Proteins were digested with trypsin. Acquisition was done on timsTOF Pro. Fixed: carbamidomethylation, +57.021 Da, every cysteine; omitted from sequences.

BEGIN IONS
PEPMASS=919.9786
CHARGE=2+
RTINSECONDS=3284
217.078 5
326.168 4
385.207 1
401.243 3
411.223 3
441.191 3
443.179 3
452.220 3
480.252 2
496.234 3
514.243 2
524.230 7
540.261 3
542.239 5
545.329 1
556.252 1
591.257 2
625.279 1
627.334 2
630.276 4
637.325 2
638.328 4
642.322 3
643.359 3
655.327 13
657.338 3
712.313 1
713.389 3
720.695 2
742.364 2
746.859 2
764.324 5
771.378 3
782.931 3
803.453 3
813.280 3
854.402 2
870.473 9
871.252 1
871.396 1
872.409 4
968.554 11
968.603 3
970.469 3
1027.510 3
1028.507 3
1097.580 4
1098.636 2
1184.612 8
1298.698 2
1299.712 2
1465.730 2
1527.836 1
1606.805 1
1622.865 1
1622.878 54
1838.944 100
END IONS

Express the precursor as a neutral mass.
Taking the proton mass 1.00728 off the m/z and then multiplying by 2 gives 1837.943 Da.

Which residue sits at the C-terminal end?
K = lysine.

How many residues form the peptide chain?
18 residues in total.

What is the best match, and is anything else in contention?
TDPEVLSEVGVAHSAISK (0.99)

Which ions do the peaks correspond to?
ion	m/z
b2	217.08
int(PEV)	326.17
int(EVGV)	385.21
y4-NH3	401.24
b4	443.18
b5-H2O	524.23
b5	542.24
a6	627.33
b6-H2O	637.33
b6	655.33
y7	713.39
b7	742.36
b15^2	746.86
b8	871.40
y10	968.55
b9	970.47
b10	1027.51
b10 13C	1028.51
y11	1097.58
y12	1184.61
y16	1622.88
parent	1838.94